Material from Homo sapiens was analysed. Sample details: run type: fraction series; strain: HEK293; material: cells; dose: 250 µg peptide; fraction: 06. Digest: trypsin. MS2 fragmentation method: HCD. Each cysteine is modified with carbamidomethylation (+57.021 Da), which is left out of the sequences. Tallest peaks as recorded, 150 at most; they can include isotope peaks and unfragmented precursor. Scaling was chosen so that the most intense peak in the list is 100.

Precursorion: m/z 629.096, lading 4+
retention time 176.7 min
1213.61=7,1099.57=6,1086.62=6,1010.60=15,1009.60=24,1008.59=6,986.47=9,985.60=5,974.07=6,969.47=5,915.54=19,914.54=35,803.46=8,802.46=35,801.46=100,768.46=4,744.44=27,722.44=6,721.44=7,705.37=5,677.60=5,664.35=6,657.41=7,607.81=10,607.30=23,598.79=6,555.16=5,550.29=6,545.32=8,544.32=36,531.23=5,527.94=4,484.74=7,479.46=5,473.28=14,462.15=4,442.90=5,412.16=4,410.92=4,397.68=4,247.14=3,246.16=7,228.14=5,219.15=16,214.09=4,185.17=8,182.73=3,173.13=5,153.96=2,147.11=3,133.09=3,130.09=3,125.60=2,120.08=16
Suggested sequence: FM(+15.99)VHPAISSINLTTALGSLANIAR
Assignment confidence: confident
Molecular formula: C111H185N31O33S
Intensity explained: 70%
Source protein: Symplekin (SYMPK, Q92797)
Location: 242-265
Stretches of unproven order: F1-H4, P5-S9, L12-T13, N21-I22, A23-R24
Peak assignments: immonium F (120.08), internal IN (228.14), y2 (246.16), y4 (473.28), b9-18(2+) (484.74), b4 (531.23), y5 (544.32), y5+i (545.32), b10(2+) (550.29), b11-17(2+) (598.79), b11(2+) (607.30), b11(2+)+i (607.81), y6 (657.41), b13-18(2+) (705.37), y7 (744.44), y8 (801.46), y8+i (802.46), y8+2i (803.46), y9 (914.54), y9+i (915.54), y10 (985.60), b9 (986.47), y11 (1086.62), b10 (1099.57), b11 (1213.61)